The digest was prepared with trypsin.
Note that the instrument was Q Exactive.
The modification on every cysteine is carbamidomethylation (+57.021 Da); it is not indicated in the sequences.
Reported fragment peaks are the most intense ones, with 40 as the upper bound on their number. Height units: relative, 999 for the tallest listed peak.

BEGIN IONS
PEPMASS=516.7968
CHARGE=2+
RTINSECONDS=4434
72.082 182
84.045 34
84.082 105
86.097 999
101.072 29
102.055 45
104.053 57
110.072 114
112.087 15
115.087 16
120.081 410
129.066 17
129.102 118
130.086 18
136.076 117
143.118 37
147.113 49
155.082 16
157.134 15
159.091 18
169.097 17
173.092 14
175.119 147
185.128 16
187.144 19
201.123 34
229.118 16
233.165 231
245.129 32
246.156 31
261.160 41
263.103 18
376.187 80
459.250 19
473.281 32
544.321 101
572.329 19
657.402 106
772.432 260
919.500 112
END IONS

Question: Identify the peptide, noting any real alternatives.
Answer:
#1 IFDLANLAR | 99%

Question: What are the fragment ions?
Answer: 175.119 is y1; 246.156 is y2; 473.281 is y4; 544.321 is y5; 657.402 is y6; 772.432 is y7; 919.500 is y8; 261.160 is b2; 376.187 is b3; 233.165 is a2; 157.134 is internal LA-CO; 185.128 is internal LA; 201.123 is internal DL-CO; 229.118 is internal DL; 263.103 is internal FD; 86.097 is immonium L/I; 112.087 is immonium R-NH3; 120.081 is immonium F

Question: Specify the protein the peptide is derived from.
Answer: Abhydrolase domain-containing 18 (MXAN_6854, Q1CXA2), residues 250 to 258.

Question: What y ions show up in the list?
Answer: y1, y2, y4, y5, y6, y7 and y8.